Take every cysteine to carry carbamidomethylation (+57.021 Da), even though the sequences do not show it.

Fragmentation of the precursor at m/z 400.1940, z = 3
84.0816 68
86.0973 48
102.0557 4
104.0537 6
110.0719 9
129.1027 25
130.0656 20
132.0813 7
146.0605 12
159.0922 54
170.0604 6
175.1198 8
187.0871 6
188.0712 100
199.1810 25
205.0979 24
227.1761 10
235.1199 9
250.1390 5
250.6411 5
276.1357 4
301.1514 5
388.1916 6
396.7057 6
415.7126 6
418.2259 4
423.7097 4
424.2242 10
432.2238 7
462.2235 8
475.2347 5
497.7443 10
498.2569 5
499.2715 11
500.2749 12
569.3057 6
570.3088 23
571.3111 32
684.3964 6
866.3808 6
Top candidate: KGDKPHEMAW 0.90
Modified residues: none
Molecular formula: C53H79N15O15S
Precursor error: +0.1 ppm
Share of listed intensity explained: 34%
Cleavages seen: 4 of 9
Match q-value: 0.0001
Source protein: 60S ribosomal protein L6 (FUG_LOCUS257870, A0A2H3GA00)
Residues: 191-200
Measured neutral mass: 1197.560 Da
Fragment annotation: immonium K-NH3 (84.0816) | immonium W (159.0922) | y1 (205.0979) | b9²⁺ (497.7443) | immonium H (110.0719) | b8²⁺ (462.2235) | immonium M (104.0537) | y1-H2O (187.0871) | b7²⁺ (396.7057) | b7-NH3²⁺ (388.1916) | b3 (301.1514) | y2 (276.1357) | immonium E (102.0557)

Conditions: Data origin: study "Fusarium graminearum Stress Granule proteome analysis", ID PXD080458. In terms of species, the sample is from Fusarium graminearum. The sample: extract: stress granule-enriched fraction. Cleaved with trypsin. The experiment used Q Exactive as its mass spectrometer.